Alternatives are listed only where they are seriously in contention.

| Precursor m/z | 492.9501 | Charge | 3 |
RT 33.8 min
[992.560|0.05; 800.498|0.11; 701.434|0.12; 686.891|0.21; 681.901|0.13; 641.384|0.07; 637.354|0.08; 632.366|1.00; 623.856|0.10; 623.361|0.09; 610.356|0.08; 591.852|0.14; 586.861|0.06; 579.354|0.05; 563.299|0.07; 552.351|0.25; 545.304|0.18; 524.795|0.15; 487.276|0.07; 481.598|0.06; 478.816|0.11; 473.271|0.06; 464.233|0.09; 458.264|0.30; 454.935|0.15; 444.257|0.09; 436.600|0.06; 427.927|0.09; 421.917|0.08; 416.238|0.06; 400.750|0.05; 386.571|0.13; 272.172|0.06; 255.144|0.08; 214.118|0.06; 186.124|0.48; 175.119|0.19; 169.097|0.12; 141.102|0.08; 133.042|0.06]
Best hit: NVC[+57.0215]FK[+28.0313]VKTTVPR (90%)
PTMs: carbamidomethylation on C3 and dimethylation on K5; Formula: C66H113N19O17S; Monoisotopic mass: 1475.8283 Da; Precursor mass error: +0.1 ppm; Intensity explained: 60%; Protein match: Vesicle-associated membrane protein-associated protein B (Vapb, Q9QY76); Location: 39-50; Protein's organism: Mus musculus; Observed mass: 1475.828 Da
Interpreted peaks:
[992.560|0.05 = none; 800.498|0.11 = y7; 701.434|0.12 = y6; 686.891|0.21 = none; 681.901|0.13 = y11²⁺; 641.384|0.07 = none; 637.354|0.08 = none; 632.366|1.00 = y10²⁺; 623.856|0.10 = y10-NH3²⁺; 623.361|0.09 = y10-H2O²⁺; 610.356|0.08 = none; 591.852|0.14 = none; 586.861|0.06 = none; 579.354|0.05 = none; 563.299|0.07 = internal VC[+57.0215]FK[+28.0313]; 552.351|0.25 = y9²⁺; 545.304|0.18 = none; 524.795|0.15 = none; 487.276|0.07 = p-NH3³⁺; 481.598|0.06 = none; 478.816|0.11 = y8²⁺; 473.271|0.06 = none; 464.233|0.09 = internal C[+57.0215]FK[+28.0313]; 458.264|0.30 = none; 454.935|0.15 = y11³⁺; 444.257|0.09 = none; 436.600|0.06 = none; 427.927|0.09 = none; 421.917|0.08 = none; 416.238|0.06 = none; 400.750|0.05 = y7²⁺; 386.571|0.13 = none; 272.172|0.06 = y2; 255.144|0.08 = y2-NH3; 214.118|0.06 = b2; 186.124|0.48 = y3²⁺; 175.119|0.19 = y1; 169.097|0.12 = none; 141.102|0.08 = none; 133.042|0.06 = immonium C(cam)]

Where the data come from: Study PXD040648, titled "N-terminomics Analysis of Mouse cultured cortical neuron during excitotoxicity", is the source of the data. Organism: Mus musculus. The study asks which neuronal proteins are proteolytically processed during glutamate-induced excitotoxicity, using N-terminomics (TAILS) on cultured mouse cortical neurons. Untreated neurons and neurons treated with 100 µM glutamate, with or without 20 µM calpeptin, for 30 or 240 min were differentially dimethyl-labelled and combined 1:1, in three biological replicates. These runs appear to be fractions of a calpeptin plus glutamate, 240 min, replicate 3 mix. Recorded for this sample: strain: C57BL/6; material: primary cortical neurons (embryonic, 7 days in vitro); medium: neurobasal medium with B27; extract: N-terminal peptide enrichment (TAILS); fraction: fraction 2. The protease used was trypsin. The mass spectrometer used was LTQ Orbitrap, with HCD as the fragmentation method.